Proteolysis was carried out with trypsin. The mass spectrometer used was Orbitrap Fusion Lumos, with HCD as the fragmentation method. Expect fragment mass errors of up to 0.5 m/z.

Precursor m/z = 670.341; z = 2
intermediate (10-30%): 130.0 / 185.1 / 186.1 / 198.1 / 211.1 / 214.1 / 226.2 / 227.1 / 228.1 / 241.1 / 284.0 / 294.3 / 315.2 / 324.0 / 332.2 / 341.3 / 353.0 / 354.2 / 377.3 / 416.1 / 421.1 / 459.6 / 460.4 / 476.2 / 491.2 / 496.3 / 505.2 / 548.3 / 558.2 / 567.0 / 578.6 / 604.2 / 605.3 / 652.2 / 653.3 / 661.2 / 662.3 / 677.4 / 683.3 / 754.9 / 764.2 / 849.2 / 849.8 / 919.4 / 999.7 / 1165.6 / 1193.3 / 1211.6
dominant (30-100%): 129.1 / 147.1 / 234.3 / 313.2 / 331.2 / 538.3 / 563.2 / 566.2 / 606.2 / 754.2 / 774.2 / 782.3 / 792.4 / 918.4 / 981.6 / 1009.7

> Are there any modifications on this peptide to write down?
Yep: carbamidomethylation on C9.

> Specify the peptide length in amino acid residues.
It contains 12 residues.

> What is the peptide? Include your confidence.
ARLPQPEGC[Carbamidomethyl]PSK
Posterior probability: 99%

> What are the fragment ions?
147.1	y(1)
234.3	y(2)
331.2	y(3)
491.2	y(4)
677.4	y(6)
774.2	y(7)
228.1	b(2)
341.3	b(3)
566.2	b(5)
792.4	b(7)
129.1	y(1)-H2O
211.1	b(2)-NH3
313.2	a(3)
538.3	a(5)
548.3	y(5) or b(5)-H2O
661.2	parent-H2O++

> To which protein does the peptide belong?
Inactive tyrosine-protein kinase 7 (PTK7, Q13308, Homo sapiens), residues 1024 to 1035.

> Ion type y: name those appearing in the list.
y1, y2, y3, y4, y6 and y7.

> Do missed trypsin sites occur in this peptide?
1, C-terminal to R2.